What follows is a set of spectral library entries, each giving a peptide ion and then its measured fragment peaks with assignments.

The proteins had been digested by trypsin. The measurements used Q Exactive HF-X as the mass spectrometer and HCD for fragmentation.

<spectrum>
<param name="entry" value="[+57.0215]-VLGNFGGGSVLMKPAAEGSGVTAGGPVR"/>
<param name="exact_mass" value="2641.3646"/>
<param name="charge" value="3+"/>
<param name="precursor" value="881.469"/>
<MZ>103.041 120.083 129.104 133.088 175.121 185.168 187.147 213.163 215.142 242.190 260.146 270.185 285.160 288.207 296.201 314.212 327.207 369.183 384.232 441.253 446.249 485.291 486.284 531.301 556.332 588.323 615.393 657.378 663.354 727.402 744.439 792.925 793.429 813.475 849.465 872.938 899.499 900.500 902.509 957.523 971.031 1000.043 1022.553 1028.050 1028.550 1057.055 1058.573 1086.570 1101.592 1102.088 1130.599 1131.089 1157.607 1158.611 1178.621 1179.105 1187.134 1187.622 1201.656 1216.130 1243.661 1244.160 1325.699 1453.794</MZ>
<I>85 52 999 98 101 330 105 203 103 911 78 313 62 63 49 71 130 61 49 127 105 109 57 52 101 135 49 229 132 126 54 54 57 99 103 82 60 67 92 181 111 75 57 159 336 198 51 92 75 135 58 95 86 95 64 82 265 626 232 142 54 112 524 72</I>
<assignment>"" "F immonium" "a1" "" "y1" "internal-VL-CO" "" "internal-VL" "" "a2" "internal-MK" "b2" "internal-LGN" "" "" "" "b3" "internal-PAAE" "" "b4" "" "y5" "" "" "y6" "b5" "" "y7" "y15++" "y16++" "" "y17++" "y17++ isotope" "y9" "y18++" "" "" "y10" "" "y11" "y21++" "" "" "y23++" "y23++ isotope" "" "b11" "y12" "y24++" "y24++ isotope" "" "" "y13" "y25++" "" "" "" "" "" "" "y27++" "y27++ isotope" "y15" "y16"</assignment>
</spectrum>
Chance of being right: 85%